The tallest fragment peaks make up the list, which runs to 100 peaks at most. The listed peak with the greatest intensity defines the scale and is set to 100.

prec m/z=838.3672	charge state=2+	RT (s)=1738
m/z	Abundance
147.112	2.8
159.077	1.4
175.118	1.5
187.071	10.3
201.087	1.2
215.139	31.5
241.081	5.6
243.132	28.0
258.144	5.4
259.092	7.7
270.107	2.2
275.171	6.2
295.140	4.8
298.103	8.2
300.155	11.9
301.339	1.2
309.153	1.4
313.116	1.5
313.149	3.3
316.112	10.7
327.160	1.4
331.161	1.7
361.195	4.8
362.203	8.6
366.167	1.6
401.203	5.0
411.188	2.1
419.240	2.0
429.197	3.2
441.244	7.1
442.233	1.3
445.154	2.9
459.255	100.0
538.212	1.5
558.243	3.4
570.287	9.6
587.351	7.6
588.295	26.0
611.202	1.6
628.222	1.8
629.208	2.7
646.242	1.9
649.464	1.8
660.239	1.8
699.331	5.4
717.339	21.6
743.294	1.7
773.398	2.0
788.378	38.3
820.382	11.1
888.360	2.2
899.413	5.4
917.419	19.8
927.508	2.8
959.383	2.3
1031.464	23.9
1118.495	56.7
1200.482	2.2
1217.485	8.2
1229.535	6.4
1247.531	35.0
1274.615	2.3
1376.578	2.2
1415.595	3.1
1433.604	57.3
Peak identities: y1 147.112 | y2 275.171 | y3 362.203 | y4 459.255 | y5 588.295 | y6 717.339 | y7 788.378 | y8 917.419 | y9 1031.464 | y10 1118.495 | y11 1247.531 | y12 1376.578 | y13 1433.604 | b2 243.132 | b3 300.155 | b4 429.197 | b5 558.243 | b8 888.360 | b9 959.383 | b11 1217.485 | y2-NH3 258.144 | y4-H2O 441.244 | y4-NH3 442.233 | y5-H2O 570.287 | y6-H2O 699.331 | y8-H2O 899.413 | y11-H2O 1229.535 | y13-H2O 1415.595 | b4-H2O 411.188 | a2 215.139 | a4 401.203 | internal EG-CO 159.077 | internal EG 187.071 | internal EA 201.087 | internal EE-H2O 241.081 | internal EE 259.092 | internal PSQ-H2O 295.140 | internal EGE-H2O 298.103 | internal PSQ 313.149 | internal EGE 316.112 | internal EGEE 445.154
Rank 1: LEGEESNEAEEPSQK (prob. 0.99)
Elemental formula: C67H106N18O32 | Explained intensity: 91% | Bonds covered: 13 of 14 | Source protein: UBP1-associated protein 2A (UBA2A, Q9LES2) | Location: 7-21 | Taxon: Arabidopsis thaliana | Observed mass: 1674.720 Da

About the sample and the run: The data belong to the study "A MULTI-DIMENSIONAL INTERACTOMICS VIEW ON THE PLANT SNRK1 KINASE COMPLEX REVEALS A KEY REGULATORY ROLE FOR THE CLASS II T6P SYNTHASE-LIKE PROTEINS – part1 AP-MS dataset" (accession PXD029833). Origin (species): Arabidopsis thaliana. Cleaved with trypsin.